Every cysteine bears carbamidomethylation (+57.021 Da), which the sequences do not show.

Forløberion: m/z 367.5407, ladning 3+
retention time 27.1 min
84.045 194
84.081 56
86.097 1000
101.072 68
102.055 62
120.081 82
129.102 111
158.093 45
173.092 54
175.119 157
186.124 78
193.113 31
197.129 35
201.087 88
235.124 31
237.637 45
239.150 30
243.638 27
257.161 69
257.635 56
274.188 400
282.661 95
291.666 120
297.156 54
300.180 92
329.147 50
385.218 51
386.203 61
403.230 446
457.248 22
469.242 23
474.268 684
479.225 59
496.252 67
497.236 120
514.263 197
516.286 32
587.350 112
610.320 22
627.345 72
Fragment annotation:
m/z 175.119: y1 +R
m/z 274.188: y2 +V
m/z 403.230: y3 +E
m/z 474.268: y4 +A
m/z 237.637: y4²⁺
m/z 587.350: y5 +I
m/z 186.124: b2 +GK
m/z 257.161: b3 +A
m/z 386.203: b4 +E
m/z 514.263: b5 +Q
m/z 257.635: b5²⁺
m/z 627.345: b6 +I
m/z 158.093: y1-NH3
m/z 385.218: y3-H2O
m/z 193.113: y3-H2O²⁺
m/z 239.150: b3-H2O
m/z 120.081: b3-H2O²⁺
m/z 496.252: b5-H2O
m/z 497.236: b5-NH3
m/z 610.320: b6-NH3
m/z 173.092: internal-AE-CO
m/z 201.087: internal-AE
m/z 329.147: internal-AEQ
m/z 84.045: imm(E-H2O)
m/z 84.081: imm(K-NH3)
m/z 86.097: imm(L/I)
m/z 101.072: imm(Q)
m/z 102.055: imm(E)
Possible peptides:
* GKAEQIAEVR (99%)
Modified residues: none
Monoisotopic mass: 1099.5986 Da
Share of listed intensity explained: 86%
Bond coverage: 8 of 9
From protein: Rpl-11.2 (WBGene00203869, A0A2A6BGI5)
Measured neutral mass: 1099.600 Da
Order not fixed by the main ion series: G1-K2

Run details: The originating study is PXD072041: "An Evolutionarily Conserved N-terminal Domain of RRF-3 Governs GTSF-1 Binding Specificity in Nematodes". Species in the dataset: Caenorhabditis briggsae and Pristionchus pacificus. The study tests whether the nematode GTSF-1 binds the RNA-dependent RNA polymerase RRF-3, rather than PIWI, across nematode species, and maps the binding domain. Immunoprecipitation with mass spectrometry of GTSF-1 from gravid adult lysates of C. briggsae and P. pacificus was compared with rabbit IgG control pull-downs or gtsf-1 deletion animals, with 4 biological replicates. Sample details: material: whole animals (gravid adults); genotype: wild type; treatment: IgG control (rabbit IgG); time: adult; extract: immunoprecipitation. Digest: trypsin. Instrument used: Q Exactive Plus. Fragmentation used: HCD.